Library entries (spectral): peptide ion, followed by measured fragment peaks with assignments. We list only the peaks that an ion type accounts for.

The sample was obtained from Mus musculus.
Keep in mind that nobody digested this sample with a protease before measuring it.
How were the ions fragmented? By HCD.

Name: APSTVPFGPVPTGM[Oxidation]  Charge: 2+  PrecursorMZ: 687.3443
102.06  6.3 <y1-CH4SO>
120.08  13.2 <imm. F>
159.08  16.8 <y2-CH4SO>
166.05  25.7 <y1>
169.10  5.4 <b2>
171.11  8.2 <PT-CO internal>
199.11  10.3 <PT internal>
223.07  40.6 <y2>
238.12  7.6 <b3-H2O>
256.13  8.8 <b3>
302.15  6.5 <PFG internal>
324.12  10.4 <y3>
339.17  16.0 <b4-H2O>
357.18  15.7 <b4>
385.21  5.7 <PSTV internal>
403.16  13.9 <y4-H2O>
421.18  100.0 <y4>
428.25  11.9 <a5>
438.23  15.6 <b5-H2O>
456.25  14.6 <b5>
498.27  35.2 <PFGPV internal>
854.44  7.6 <b9>
918.44  16.4 <y9>
953.51  17.7 <b10>
Est. probability: 0.99

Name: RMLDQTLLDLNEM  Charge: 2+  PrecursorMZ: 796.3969
150.06  18.5 <y1>
261.09  63.9 <y2-H2O>
343.16  15.1 <DLN internal>
420.72  19.5 <b7-H2O++>
472.21  15.1 <DLNE internal>
516.26  40.5 <b4>
644.32  17.2 <b5>
721.87  24.2 <b12++>
727.36  14.6 <b6-H2O>
745.37  32.9 <b6>
830.46  17.2 <a7>
858.45  66.5 <b7>
943.54  19.1 <a8>
971.54  60.9 <b8>
1086.56  100.0 <b9>
1199.65  30.9 <b10>
1313.69  20.1 <b11>
Est. probability: 0.99

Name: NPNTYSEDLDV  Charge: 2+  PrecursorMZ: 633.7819
102.06  18.9 <imm. E>
118.09  71.4 <y1>
136.08  22.9 <imm. Y>
201.12  31.0 <DL-CO internal>
212.10  30.1 <b2>
215.10  20.6 <y2-H2O>
217.08  12.0 <SE internal>
229.12  42.1 <DL internal>
233.11  100.0 <y2>
245.08  9.5 <ED internal>
295.14  10.2 <PNT-H2O internal>
313.15  12.1 <PNT internal>
332.11  16.1 <SED internal>
344.15  9.0 <DLD internal>
409.18  12.3 <b4-H2O>
410.17  10.7 <b4-NH3>
427.19  24.9 <b4>
572.25  12.7 <b5-H2O>
590.26  17.5 <b5>
677.29  10.7 <b6>
806.33  10.3 <b7>
903.35  10.2 <b8-H2O>
921.36  59.8 <b8>
Est. probability: 0.99